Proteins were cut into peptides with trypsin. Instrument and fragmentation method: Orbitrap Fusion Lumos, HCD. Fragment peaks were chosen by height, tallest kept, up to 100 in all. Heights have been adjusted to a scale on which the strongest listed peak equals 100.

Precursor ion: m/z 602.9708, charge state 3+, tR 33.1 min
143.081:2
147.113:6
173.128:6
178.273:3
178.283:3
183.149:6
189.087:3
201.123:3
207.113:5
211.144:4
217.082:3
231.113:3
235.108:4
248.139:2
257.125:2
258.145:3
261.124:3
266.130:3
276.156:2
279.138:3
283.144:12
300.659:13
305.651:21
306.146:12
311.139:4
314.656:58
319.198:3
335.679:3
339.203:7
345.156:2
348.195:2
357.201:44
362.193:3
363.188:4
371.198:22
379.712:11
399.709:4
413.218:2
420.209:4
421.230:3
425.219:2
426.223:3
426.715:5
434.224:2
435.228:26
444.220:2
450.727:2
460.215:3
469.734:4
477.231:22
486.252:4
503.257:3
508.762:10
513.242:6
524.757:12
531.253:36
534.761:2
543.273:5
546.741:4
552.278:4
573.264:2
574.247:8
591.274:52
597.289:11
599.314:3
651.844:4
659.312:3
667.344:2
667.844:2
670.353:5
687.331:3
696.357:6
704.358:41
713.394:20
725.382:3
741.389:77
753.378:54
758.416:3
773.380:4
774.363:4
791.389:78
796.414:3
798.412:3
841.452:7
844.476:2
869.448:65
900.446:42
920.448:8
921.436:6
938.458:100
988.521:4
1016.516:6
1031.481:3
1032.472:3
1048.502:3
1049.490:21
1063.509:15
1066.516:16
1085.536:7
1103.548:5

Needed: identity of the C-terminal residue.
The residue is lysine (K).

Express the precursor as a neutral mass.
1805.891 Da, which is the difference m/z − 1.00728 multiplied by 3.

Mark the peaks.
m/z 147.113: y1
m/z 276.156: y2
m/z 363.188: y3
m/z 420.209: y4
m/z 477.231: y5
m/z 591.274: y6
m/z 704.358: y7
m/z 791.389: y8
m/z 938.458: y9
m/z 469.734: y9^2
m/z 1066.516: y10
m/z 444.220: b4
m/z 531.253: b5
m/z 266.130: b5^2
m/z 314.656: b6^2
m/z 741.389: b7
m/z 371.198: b7^2
m/z 869.448: b8
m/z 435.228: b8^2
m/z 1016.516: b9
m/z 508.762: b9^2
m/z 1103.548: b10
m/z 552.278: b10^2
m/z 258.145: y2-18
m/z 573.264: y6-18
m/z 574.247: y6-17
m/z 687.331: y7-17
m/z 773.380: y8-18
m/z 774.363: y8-17
m/z 920.448: y9-18
m/z 921.436: y9-17
m/z 1048.502: y10-18
m/z 1049.490: y10-17
m/z 524.757: y10-18^2
m/z 513.242: b5-18
m/z 257.125: b5-18^2
m/z 305.651: b6-18^2
m/z 306.146: b6-17^2
m/z 362.193: b7-18^2
m/z 426.223: b8-18^2
m/z 426.715: b8-17^2
m/z 1085.536: b10-18
m/z 543.273: b10-18^2
m/z 503.257: a5
m/z 713.394: a7
m/z 841.452: a8
m/z 988.521: a9
m/z 173.128: int. SL-28
m/z 183.149: int. PL-28
m/z 189.087: int. ES-28
m/z 201.123: int. SL
m/z 207.113: int. FS-28
m/z 211.144: int. PL
m/z 217.082: int. ES
m/z 235.108: int. FS
m/z 339.203: int. PLQ
m/z 460.215: int. SRES

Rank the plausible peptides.
ASRESPLQFSLNGGSEK (very high)